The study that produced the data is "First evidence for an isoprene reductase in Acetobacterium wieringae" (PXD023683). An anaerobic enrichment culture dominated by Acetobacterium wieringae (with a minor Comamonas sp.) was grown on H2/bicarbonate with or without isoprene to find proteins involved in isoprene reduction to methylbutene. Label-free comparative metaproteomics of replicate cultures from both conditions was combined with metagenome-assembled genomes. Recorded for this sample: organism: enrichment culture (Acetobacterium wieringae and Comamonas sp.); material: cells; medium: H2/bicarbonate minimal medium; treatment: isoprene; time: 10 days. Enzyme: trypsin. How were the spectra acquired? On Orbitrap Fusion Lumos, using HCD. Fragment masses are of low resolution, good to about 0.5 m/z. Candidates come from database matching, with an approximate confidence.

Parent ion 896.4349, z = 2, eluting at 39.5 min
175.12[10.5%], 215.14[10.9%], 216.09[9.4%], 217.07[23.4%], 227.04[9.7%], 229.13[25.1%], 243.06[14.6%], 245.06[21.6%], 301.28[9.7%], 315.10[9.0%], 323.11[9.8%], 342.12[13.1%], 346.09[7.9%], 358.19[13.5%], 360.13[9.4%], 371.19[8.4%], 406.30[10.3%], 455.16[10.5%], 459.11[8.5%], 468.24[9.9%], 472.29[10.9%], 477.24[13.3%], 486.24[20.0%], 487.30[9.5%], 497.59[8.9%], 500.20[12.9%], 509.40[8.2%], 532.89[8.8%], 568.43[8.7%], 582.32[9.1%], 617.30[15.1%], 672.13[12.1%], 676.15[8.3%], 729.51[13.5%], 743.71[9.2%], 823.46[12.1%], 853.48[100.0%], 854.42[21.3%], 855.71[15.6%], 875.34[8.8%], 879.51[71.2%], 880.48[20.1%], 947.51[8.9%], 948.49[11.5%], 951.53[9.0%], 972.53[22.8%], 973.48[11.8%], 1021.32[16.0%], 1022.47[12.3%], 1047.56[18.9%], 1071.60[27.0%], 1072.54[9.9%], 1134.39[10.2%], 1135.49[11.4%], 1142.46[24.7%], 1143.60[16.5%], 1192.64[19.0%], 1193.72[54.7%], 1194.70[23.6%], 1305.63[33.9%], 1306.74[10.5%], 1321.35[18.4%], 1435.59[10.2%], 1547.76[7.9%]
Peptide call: MILEYAVDQFNSYAK, very high
Modified residues: none
Precursor mass error: +0.2 ppm
Share of listed intensity explained: 27%
Cleavages seen: 9 of 14
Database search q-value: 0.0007
Annotation: 1305.63: y11, 1071.60: y9, 1142.46: y10, 217.07: a2, 972.53: y8, 245.06: b2, 1192.64: b10-H2O, 1143.60: y10 isotope, 358.19: b3, 729.51: y6, 973.48: y8 isotope, 1306.74: y11 isotope, 1072.54: y9 isotope, 468.24: y4, 227.04: b2-H2O, 582.32: y5, 1547.76: y13